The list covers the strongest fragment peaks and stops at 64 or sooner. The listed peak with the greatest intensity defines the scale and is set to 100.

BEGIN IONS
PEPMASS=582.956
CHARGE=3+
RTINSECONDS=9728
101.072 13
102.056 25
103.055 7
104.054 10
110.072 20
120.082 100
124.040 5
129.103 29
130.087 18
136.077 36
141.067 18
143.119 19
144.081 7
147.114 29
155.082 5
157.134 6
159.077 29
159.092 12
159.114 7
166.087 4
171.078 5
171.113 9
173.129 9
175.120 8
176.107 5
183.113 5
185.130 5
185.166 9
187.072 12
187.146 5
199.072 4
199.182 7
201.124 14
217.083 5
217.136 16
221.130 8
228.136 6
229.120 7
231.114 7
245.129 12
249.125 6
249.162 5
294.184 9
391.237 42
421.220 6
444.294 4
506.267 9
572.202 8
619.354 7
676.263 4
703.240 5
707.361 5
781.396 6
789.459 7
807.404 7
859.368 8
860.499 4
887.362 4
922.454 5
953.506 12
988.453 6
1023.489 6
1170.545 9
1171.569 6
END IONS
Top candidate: GEFTDMIAAGIIDPFK, carrying a sodium ion in place of a proton (+21.982 Da) at an undetermined site [good]
Protein match: Heat shock protein 60, mitochondrial (HSP60, O74261) | Residues: 503-518 | Organism: Candida albicans | Observed mass: 1745.846 Da
Assigned peaks:
y1 +K 147.114
y2 +F 294.184
y3 +P 391.237
y4 +D 506.267
y5 +I 619.354
y7 +GI 789.459
y8 +A 860.499
y13^2 707.361
b2 +GE 187.072
b5 +FTD(na) 572.202
b6 +M 703.240
b8 +IA 887.362
y1-H2O 129.103
y1-NH3 130.087
a2 159.077
a8 859.368
Imm-E 102.056
Imm-M 104.054
Imm-F 120.082

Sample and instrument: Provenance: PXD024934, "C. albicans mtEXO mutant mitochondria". This sample is of Candida albicans origin. Digestion enzyme: trypsin. MS2 spectra: HCD, acquired on LTQ Orbitrap Elite.